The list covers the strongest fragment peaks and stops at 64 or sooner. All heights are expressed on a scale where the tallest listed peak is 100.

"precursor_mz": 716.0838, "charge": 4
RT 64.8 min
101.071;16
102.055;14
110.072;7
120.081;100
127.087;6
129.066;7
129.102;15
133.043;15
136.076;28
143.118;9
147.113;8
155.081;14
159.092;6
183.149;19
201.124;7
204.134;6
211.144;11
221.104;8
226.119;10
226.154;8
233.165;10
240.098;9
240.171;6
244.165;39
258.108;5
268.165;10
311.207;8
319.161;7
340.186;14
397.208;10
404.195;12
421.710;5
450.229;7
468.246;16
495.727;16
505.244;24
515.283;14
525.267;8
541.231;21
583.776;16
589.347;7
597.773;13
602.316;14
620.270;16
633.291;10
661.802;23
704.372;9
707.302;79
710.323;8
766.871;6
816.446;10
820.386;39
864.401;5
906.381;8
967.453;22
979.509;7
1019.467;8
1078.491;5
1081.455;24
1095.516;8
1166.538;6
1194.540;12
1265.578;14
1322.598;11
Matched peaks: no assignments
Proposed peptide: not identified

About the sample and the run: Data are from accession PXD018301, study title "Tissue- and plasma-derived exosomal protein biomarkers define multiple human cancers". The study covers Homo sapiens and Mus musculus. Exosomes from conditioned media were isolated by sequential centrifugation and 100,000 xg ultracentrifugation; proteins were reduced, alkylated, and digested with LysC/trypsin, desalted on C18, and analysed by nano-LC-MS/MS on Q Exactive instruments. Experimental condition: strain: 4T1 (breast cancer cell line); material: exosomes from cell culture supernatant; extract: sequential ultracentrifugation, tryptic digest. Protease for the digest: trypsin. Method used for fragmentation: HCD.